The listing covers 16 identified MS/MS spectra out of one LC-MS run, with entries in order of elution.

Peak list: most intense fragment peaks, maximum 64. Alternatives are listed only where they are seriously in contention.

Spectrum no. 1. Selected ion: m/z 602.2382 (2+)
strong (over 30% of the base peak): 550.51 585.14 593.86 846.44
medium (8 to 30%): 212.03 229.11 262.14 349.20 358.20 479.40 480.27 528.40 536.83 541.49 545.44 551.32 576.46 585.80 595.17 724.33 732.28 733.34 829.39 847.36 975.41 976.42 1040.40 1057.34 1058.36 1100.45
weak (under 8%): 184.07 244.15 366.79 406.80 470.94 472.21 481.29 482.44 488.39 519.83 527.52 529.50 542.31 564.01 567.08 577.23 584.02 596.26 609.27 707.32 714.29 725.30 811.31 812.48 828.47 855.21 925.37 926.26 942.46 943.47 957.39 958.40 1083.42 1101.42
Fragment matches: {"y2": 262.14, "y3": 349.20, "y4": 480.27, "y5": 595.17, "y6": 732.28, "y6++": 366.79, "y7": 846.44, "y8": 975.41, "y8++": 488.39, "y9++": 545.44, "b2": 229.11, "b3": 358.20, "b4": 472.21, "b5": 609.27, "b6": 724.33, "b7": 855.21, "b8": 942.46, "b9": 1057.34, "y2-H2O": 244.15, "y6-H2O": 714.29, "y7-H2O": 828.47, "y7-NH3": 829.39, "y8-H2O": 957.39, "y8-H2O++": 479.40, "b2-NH3": 212.03, "b6-NH3": 707.32, "b8-NH3": 925.37, "b9-NH3": 1040.40, "y4 isotope": 481.29, "y5 isotope": 596.26, "b6 isotope": 725.30, "y6 isotope": 733.34, "y7 isotope": 847.36, "b8-NH3 isotope": 926.26, "y8 isotope": 976.42, "b9 isotope": 1058.36}
Shortlist:
  NNENHDMSDK [99%]
Formula: C45H70N16O21S
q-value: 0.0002

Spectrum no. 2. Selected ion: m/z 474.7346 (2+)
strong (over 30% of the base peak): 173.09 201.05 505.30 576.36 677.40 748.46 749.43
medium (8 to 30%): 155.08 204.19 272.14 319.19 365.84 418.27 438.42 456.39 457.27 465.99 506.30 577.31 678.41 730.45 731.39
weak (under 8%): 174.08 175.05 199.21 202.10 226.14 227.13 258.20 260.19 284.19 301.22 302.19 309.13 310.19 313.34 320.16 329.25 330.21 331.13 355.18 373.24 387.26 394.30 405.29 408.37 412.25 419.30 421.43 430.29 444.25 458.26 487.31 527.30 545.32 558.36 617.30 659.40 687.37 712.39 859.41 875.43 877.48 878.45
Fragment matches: {"y2": 204.19, "y3": 319.19, "y4": 418.27, "y5": 505.30, "y6": 576.36, "y7": 677.40, "y8": 748.46, "y9": 877.48, "b2": 201.05, "b3": 272.14, "b4": 373.24, "b5": 444.25, "y3-H2O": 301.22, "y3-NH3": 302.19, "y5-H2O": 487.31, "y6-H2O": 558.36, "y7-H2O": 659.40, "y8-H2O": 730.45, "y8-H2O++": 365.84, "y9-H2O": 859.41, "b4-H2O": 355.18, "a2": 173.09, "prec-H2O++": 465.99, "y4 isotope": 419.30, "y5 isotope": 506.30, "y6 isotope": 577.31, "y7 isotope": 678.41, "y8 isotope": 749.43, "y9 isotope": 878.45}
Shortlist:
  AEATASVDGK [99%]
Formula: C38H65N11O17
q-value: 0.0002

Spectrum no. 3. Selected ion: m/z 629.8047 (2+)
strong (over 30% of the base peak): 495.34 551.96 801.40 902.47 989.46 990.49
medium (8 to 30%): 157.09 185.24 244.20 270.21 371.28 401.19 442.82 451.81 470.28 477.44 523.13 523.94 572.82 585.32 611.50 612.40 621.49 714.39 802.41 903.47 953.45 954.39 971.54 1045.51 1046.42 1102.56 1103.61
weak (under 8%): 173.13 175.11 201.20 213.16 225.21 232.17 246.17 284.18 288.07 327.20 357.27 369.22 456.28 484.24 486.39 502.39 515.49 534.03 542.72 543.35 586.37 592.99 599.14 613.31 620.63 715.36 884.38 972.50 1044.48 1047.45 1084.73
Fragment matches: {"y1": 175.11, "y2": 232.17, "y3": 369.22, "y4": 470.28, "y5": 585.32, "y6": 714.39, "y7": 801.40, "y7++": 401.19, "y8": 902.47, "y8++": 451.81, "y9": 989.46, "y9++": 495.34, "y10": 1102.56, "y10++": 551.96, "b2": 157.09, "b3": 270.21, "b4": 357.27, "y8-H2O": 884.38, "y8-H2O++": 442.82, "y9-H2O": 971.54, "y5 isotope": 586.37, "y6 isotope": 715.36, "y7 isotope": 802.41, "y8 isotope": 903.47, "y9 isotope": 990.49, "y10 isotope": 1103.61}
Shortlist:
  GVLSTSEDTHGR [99%]
Formula: C50H83N17O21
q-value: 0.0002

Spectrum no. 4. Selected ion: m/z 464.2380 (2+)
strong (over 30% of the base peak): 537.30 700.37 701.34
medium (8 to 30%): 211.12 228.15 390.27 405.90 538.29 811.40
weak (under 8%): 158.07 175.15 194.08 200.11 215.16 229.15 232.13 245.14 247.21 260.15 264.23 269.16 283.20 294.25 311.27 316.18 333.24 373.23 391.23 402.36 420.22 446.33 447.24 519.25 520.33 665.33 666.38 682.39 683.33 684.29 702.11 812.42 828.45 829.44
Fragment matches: {"y1": 175.15, "y2": 232.13, "y3": 333.24, "y4": 390.27, "y5": 537.30, "y5++": 269.16, "y6": 700.37, "y7": 828.45, "b2": 228.15, "b3": 391.23, "y6-NH3": 683.33, "y7-NH3": 811.40, "y7-H2O++": 405.90, "b2-NH3": 211.12, "y6-NH3 isotope": 684.29, "y6 isotope": 701.34, "y7-NH3 isotope": 812.42, "y7 isotope": 829.44}
Shortlist:
  VQYFGTGR [99%]
Formula: C42H62N12O12
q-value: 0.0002

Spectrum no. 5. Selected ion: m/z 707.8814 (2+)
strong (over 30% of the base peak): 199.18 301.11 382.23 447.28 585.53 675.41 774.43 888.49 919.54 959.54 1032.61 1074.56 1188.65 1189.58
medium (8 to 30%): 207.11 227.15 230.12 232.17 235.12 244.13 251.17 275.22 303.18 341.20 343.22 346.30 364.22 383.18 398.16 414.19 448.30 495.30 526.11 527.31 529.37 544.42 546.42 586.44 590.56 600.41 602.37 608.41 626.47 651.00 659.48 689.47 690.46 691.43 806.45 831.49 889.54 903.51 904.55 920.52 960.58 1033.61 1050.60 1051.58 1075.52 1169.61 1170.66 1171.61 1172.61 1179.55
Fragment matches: {"y2": 275.22, "y3": 346.30, "y4": 447.28, "y5": 546.42, "y6": 675.41, "y7": 774.43, "y8": 831.49, "y9": 888.49, "y10": 959.54, "y11": 1074.56, "y12": 1188.65, "b2": 227.15, "b3": 341.20, "b5": 527.31, "y5-NH3": 529.37, "a2": 199.18, "y9 isotope": 889.54, "y10 isotope": 960.58, "y11 isotope": 1075.52, "y12 isotope": 1189.58}
Shortlist:
  IINDAGGVEVTAQK [99%]
Formula: C60H103N17O22
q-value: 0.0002

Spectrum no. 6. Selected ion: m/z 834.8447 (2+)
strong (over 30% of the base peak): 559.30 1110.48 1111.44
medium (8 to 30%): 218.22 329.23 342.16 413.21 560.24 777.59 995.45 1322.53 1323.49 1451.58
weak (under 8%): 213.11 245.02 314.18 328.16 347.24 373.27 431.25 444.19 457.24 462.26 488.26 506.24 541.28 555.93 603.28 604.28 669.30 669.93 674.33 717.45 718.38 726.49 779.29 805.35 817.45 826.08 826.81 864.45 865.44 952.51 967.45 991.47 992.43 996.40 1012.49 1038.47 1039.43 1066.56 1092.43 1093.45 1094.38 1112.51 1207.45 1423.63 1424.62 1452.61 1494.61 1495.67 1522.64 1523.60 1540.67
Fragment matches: {"y2": 218.22, "y3": 347.24, "y4": 462.26, "y5": 559.30, "y6": 674.33, "y9": 1066.56, "y11++": 669.30, "y13++": 777.59, "b4": 488.26, "b5": 603.28, "b6": 717.45, "b7": 864.45, "b8": 995.45, "b9": 1110.48, "b11": 1322.53, "b12": 1451.58, "b13": 1522.64, "y3-H2O": 329.23, "y5-H2O": 541.28, "b3-H2O": 314.18, "b9-H2O": 1092.43, "b9-NH3": 1093.45, "a8": 967.45, "a12": 1423.63, "a13": 1494.61, "prec-H2O++": 826.08, "y5 isotope": 560.24, "b5 isotope": 604.28, "b6 isotope": 718.38, "b7 isotope": 865.44, "b8 isotope": 996.40, "b9-NH3 isotope": 1094.38, "b9 isotope": 1111.44, "b11 isotope": 1323.49, "b13 isotope": 1523.60}
Shortlist:
  DTDRDNFMDPDEAK [99%]
Formula: C67H101N19O29S
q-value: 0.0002

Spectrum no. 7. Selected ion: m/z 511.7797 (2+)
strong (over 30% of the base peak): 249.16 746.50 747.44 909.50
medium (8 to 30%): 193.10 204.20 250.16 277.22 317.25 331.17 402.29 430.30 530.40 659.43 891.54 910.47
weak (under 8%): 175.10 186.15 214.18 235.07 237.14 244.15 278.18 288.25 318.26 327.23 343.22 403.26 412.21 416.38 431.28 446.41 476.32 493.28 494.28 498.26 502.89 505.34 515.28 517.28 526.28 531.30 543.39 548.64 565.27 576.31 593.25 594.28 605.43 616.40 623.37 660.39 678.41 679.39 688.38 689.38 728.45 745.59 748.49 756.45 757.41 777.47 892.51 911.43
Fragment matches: {"y2": 204.20, "y3": 317.25, "y4": 416.38, "y5": 530.40, "y6": 659.43, "y7": 746.50, "y8": 909.50, "b2": 277.22, "b4": 493.28, "y2-H2O": 186.15, "y7-H2O": 728.45, "y8-H2O": 891.54, "b6-H2O": 688.38, "a2": 249.16, "a6": 678.41, "y5 isotope": 531.30, "y6 isotope": 660.39, "y7 isotope": 747.44, "y8 isotope": 910.47}
Shortlist:
  IYSENVLGK [99%]
Formula: C46H75N11O15
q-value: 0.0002

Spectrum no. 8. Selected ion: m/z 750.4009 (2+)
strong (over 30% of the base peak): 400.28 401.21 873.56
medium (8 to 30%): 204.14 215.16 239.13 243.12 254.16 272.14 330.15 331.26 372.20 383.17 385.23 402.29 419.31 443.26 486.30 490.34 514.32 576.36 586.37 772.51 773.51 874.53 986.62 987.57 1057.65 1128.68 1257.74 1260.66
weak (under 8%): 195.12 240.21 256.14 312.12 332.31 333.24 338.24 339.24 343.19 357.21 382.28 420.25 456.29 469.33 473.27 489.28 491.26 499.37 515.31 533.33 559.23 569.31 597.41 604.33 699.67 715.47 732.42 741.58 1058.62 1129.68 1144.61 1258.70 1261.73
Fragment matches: {"y2": 204.14, "y4": 400.28, "y5": 499.37, "y6": 586.37, "y7": 715.47, "y8": 772.51, "y9": 873.56, "y10": 986.62, "y11": 1057.65, "y12": 1128.68, "y13": 1257.74, "b2": 243.12, "b3": 372.20, "b4": 443.26, "b5": 514.32, "y4-H2O": 382.28, "y6-NH3": 569.31, "a2": 215.16, "a5": 486.30, "prec-H2O++": 741.58, "y4 isotope": 401.21, "b5 isotope": 515.31, "y8 isotope": 773.51, "y9 isotope": 874.53, "y10 isotope": 987.57, "y11 isotope": 1058.62, "y12 isotope": 1129.68, "y13 isotope": 1258.70}
Shortlist:
  IEEAALTGESVPVGK [99%]
Formula: C65H110N16O24
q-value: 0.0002

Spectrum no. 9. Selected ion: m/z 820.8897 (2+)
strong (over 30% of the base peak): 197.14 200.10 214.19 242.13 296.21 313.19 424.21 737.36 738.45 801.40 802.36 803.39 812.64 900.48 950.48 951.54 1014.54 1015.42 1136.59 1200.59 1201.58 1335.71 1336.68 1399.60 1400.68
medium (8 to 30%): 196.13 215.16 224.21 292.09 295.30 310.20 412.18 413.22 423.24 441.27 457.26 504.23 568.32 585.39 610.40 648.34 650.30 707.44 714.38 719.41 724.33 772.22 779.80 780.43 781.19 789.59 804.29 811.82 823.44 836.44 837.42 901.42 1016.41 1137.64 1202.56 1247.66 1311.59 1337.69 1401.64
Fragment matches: {"y2": 310.20, "y3": 457.26, "y4": 585.39, "y5": 714.38, "y6": 801.40, "y7": 900.48, "y8": 1014.54, "y9": 1200.59, "y11": 1399.60, "b2": 242.13, "b3": 313.19, "b4": 441.27, "y4-NH3": 568.32, "y10-NH3": 1311.59, "b2-H2O": 224.21, "b3-H2O": 295.30, "b3-NH3": 296.21, "b4-H2O": 423.24, "b4-NH3": 424.21, "b5-NH3": 610.40, "b6-NH3": 724.33, "b7-NH3": 823.44, "a2": 214.19, "prec-H2O++": 811.82, "y6 isotope": 802.36, "y7 isotope": 901.42, "y8 isotope": 1015.42, "y9 isotope": 1201.58, "y11 isotope": 1400.68}
Shortlist:
  QIAQWNVSEQM(ox)YK [99%]
Formula: C72H109N19O23S
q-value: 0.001

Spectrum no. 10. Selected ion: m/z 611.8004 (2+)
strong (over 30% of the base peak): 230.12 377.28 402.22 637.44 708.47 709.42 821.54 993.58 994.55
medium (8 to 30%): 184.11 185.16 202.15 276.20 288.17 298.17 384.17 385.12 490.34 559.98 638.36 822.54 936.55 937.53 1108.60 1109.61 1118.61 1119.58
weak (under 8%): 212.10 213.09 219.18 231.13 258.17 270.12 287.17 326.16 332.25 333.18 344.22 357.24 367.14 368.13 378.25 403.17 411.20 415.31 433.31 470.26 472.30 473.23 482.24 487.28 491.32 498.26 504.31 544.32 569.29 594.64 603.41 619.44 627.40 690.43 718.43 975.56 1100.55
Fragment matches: {"y2": 276.20, "y3": 377.28, "y4": 490.34, "y5": 637.44, "y6": 708.47, "y7": 821.54, "y8": 936.55, "y9": 993.58, "y10": 1108.60, "b2": 230.12, "b3": 287.17, "b4": 402.22, "y2-H2O": 258.17, "y4-H2O": 472.30, "y5-H2O": 619.44, "y6-H2O": 690.43, "y9-H2O": 975.56, "b2-H2O": 212.10, "b2-NH3": 213.09, "b3-NH3": 270.12, "b4-H2O": 384.17, "b4-NH3": 385.12, "b5-NH3": 498.26, "b6-NH3": 569.29, "a2": 202.15, "a5": 487.28, "y3 isotope": 378.25, "b4 isotope": 403.17, "y4 isotope": 491.32, "y5 isotope": 638.36, "y6 isotope": 709.42, "y7 isotope": 822.54, "y8 isotope": 937.53, "y9 isotope": 994.55, "y10 isotope": 1109.61}
Shortlist:
  NDGDIAFLTEK [99%]
Formula: C53H83N13O20
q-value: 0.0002

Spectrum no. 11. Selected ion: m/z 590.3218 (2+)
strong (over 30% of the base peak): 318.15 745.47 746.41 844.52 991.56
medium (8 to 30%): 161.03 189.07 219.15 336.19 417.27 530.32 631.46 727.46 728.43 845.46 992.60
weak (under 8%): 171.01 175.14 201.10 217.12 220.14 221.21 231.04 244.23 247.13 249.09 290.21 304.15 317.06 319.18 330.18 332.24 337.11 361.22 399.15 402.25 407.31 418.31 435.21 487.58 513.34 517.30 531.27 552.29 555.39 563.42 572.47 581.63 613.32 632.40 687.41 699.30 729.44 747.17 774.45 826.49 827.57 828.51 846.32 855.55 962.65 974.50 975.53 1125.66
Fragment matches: {"y1": 175.14, "y2": 304.15, "y4": 530.32, "y5": 631.46, "y6": 745.47, "y7": 844.52, "y8": 991.56, "b2": 189.07, "b3": 336.19, "b4": 435.21, "y4-NH3": 513.34, "y5-H2O": 613.32, "y6-H2O": 727.46, "y6-NH3": 728.43, "y7-H2O": 826.49, "y7-NH3": 827.57, "y8-NH3": 974.50, "b2-H2O": 171.01, "b3-H2O": 318.15, "a2": 161.03, "a4": 407.31, "y3 or b4-H2O": 417.27, "y6-NH3 isotope": 729.44, "y6 isotope": 746.41, "y7-NH3 isotope": 828.51, "y7 isotope": 845.46, "y8-NH3 isotope": 975.53, "y8 isotope": 992.60}
Shortlist:
  STFVNTLIER [99%]
Formula: C52H86N14O17
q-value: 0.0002

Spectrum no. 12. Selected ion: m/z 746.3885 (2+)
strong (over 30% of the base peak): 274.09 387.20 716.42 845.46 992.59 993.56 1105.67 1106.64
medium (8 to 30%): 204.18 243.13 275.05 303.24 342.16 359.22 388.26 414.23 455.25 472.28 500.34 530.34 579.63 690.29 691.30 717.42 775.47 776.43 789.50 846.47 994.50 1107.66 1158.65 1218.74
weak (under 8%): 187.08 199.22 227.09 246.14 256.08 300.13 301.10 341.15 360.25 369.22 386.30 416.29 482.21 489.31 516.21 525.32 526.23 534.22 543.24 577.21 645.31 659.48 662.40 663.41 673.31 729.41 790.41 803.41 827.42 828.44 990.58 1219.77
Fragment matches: {"y2": 204.18, "y3": 303.24, "y4": 416.29, "y5": 530.34, "y6": 659.48, "y7": 716.42, "y8": 845.46, "y9": 992.59, "y10": 1105.67, "y11": 1218.74, "b3": 274.09, "b4": 387.20, "b5": 500.34, "b7": 776.43, "y2-NH3": 187.08, "y8-H2O": 827.42, "y8-H2O++": 414.23, "b3-H2O": 256.08, "b4-H2O": 369.22, "b5-H2O": 482.21, "a3": 246.14, "a4": 359.22, "a5": 472.28, "b4 isotope": 388.26, "y7 isotope": 717.42, "y8 isotope": 846.47, "y9 isotope": 993.56, "y10 isotope": 1106.64, "y11 isotope": 1219.77}
Shortlist:
  SGEIIFEGENIVGK [99%]
Formula: C66H106N16O23
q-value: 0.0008

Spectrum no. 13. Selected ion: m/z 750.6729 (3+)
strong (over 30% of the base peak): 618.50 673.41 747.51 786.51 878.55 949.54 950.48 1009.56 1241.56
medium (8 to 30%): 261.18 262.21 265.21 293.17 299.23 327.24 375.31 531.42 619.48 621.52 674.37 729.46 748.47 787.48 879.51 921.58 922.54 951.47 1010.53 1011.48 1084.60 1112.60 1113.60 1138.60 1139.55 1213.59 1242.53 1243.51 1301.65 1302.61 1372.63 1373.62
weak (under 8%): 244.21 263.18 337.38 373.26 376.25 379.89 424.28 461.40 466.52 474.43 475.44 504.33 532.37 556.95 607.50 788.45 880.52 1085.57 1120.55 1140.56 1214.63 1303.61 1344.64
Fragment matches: {"y2": 262.21, "y3": 375.31, "y4": 474.43, "y5": 531.42, "y6": 618.50, "y7": 747.51, "y8": 878.55, "y9": 1009.56, "y10": 1138.60, "y11": 1301.65, "b6": 673.41, "b6++": 337.38, "b7": 786.51, "b8": 949.54, "b8++": 475.44, "b9": 1112.60, "b9++": 556.95, "b10": 1241.56, "b10++": 621.52, "b11": 1372.63, "y2-H2O": 244.21, "y7-H2O": 729.46, "y10-H2O": 1120.55, "a8": 921.58, "y3 isotope": 376.25, "y5 isotope": 532.37, "y6 isotope": 619.48, "b6 isotope": 674.37, "y7 isotope": 748.47, "b7 isotope": 787.48, "y8 isotope": 879.51, "b8 isotope": 950.48, "y9 isotope": 1010.53, "b9 isotope": 1113.60, "y10 isotope": 1139.55, "b10 isotope": 1242.53, "y11 isotope": 1302.61, "b11 isotope": 1373.62}
Shortlist:
  TREGNDLYYEMMESGVIDK [99%]
Formula: C95H148N24O35S2
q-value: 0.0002

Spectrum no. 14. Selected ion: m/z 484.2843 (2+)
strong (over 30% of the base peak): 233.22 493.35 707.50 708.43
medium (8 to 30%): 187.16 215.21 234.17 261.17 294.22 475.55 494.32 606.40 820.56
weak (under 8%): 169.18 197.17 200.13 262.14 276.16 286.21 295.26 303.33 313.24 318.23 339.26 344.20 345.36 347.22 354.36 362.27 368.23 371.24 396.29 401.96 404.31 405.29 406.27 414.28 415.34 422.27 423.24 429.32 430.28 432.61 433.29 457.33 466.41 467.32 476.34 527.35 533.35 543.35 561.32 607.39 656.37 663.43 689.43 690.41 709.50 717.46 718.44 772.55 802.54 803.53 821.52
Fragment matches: {"y2": 294.22, "y3": 422.27, "y4": 493.35, "y5": 606.40, "y6": 707.50, "y6++": 354.36, "y7": 820.56, "b2": 261.17, "b3": 362.27, "b7": 821.52, "y3-H2O": 404.31, "y3-NH3": 405.29, "y6-H2O": 689.43, "y6-NH3": 690.41, "y7-H2O": 802.54, "b3-H2O": 344.20, "a2": 233.22, "prec-H2O++": 475.55, "y3-NH3 isotope": 406.27, "y3 isotope": 423.24, "y4 isotope": 494.32, "y5 isotope": 607.39, "y6 isotope": 708.43}
Shortlist:
  FLTIAQFK [99%]
Formula: C48H74N10O11
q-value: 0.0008

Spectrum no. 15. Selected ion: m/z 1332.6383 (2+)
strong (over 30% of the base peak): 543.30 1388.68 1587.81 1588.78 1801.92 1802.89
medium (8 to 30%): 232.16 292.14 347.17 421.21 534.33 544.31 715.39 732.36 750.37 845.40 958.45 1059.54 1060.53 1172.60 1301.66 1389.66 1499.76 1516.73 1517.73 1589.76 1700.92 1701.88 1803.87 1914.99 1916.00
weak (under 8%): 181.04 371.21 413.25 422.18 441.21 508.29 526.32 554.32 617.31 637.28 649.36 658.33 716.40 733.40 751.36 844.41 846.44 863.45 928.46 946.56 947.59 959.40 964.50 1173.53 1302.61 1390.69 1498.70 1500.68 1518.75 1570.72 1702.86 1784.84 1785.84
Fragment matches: {"y2": 232.16, "y3": 347.17, "y5": 543.30, "y6": 658.33, "y7": 715.39, "y8": 844.41, "y9": 958.45, "y11": 1172.60, "y12": 1301.66, "y13": 1388.68, "y14": 1516.73, "y15": 1587.81, "y16": 1700.92, "y17": 1801.92, "y18": 1914.99, "b2": 292.14, "b3": 421.21, "b4": 534.33, "b5": 649.36, "b6": 750.37, "b7": 863.45, "b8": 964.50, "y5-NH3": 526.32, "y14-H2O": 1498.70, "y14-NH3": 1499.76, "y15-NH3": 1570.72, "y17-NH3": 1784.84, "b6-H2O": 732.36, "b7-H2O": 845.40, "b8-H2O": 946.56, "y10 or b9-H2O": 1059.54, "b3 isotope": 422.18, "y5 isotope": 544.31, "y7 isotope": 716.40, "b6 isotope": 751.36, "y9 isotope": 959.40, "y11 isotope": 1173.53, "y12 isotope": 1302.61, "y13 isotope": 1389.66, "y14-NH3 isotope": 1500.68, "y14 isotope": 1517.73, "y15 isotope": 1588.78, "y16 isotope": 1701.88, "y17-NH3 isotope": 1785.84, "y17 isotope": 1802.89, "y18 isotope": 1916.00}
Shortlist:
  YQEIDTITLAQSELTNEGDPVDGR [99%]
Formula: C112H178N30O45
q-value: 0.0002

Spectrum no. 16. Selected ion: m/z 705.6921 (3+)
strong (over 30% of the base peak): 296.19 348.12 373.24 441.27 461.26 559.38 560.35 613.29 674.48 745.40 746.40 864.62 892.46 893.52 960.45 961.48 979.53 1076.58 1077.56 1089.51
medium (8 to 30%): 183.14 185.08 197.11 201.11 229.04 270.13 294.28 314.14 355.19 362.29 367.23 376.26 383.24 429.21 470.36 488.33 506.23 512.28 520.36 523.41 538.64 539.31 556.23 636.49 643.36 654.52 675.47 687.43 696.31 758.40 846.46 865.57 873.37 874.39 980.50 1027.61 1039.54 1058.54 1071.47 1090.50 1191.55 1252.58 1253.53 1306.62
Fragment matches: {"y3": 373.24, "y4": 488.33, "y5": 559.38, "y6": 674.48, "y7": 745.40, "y8": 892.46, "y9": 979.53, "y10": 1076.58, "y11": 1191.55, "y12": 1306.62, "b3": 314.14, "b7": 696.31, "b10": 1039.54, "b10++": 520.36, "y3-H2O": 355.19, "y4-H2O": 470.36, "y10-H2O": 1058.54, "b2-H2O": 197.11, "b3-H2O": 296.19, "y6 isotope": 675.47, "y7 isotope": 746.40, "y8 isotope": 893.52, "y9 isotope": 980.50, "y10 isotope": 1077.56}
Shortlist:
  ITVIGPDIDDPSFADADVVR [99%]
Formula: C93H147N23O33
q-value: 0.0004

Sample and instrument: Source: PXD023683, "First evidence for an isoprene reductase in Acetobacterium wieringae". Conditions of this sample: organism: enrichment culture (Acetobacterium wieringae and Comamonas sp.); material: cells; medium: H2/bicarbonate minimal medium; treatment: no isoprene; time: 10 days. Digestion was done with trypsin. MS2 spectra: HCD, acquired on Orbitrap Fusion Lumos. Fragment masses are of low resolution, good to about 0.5 m/z.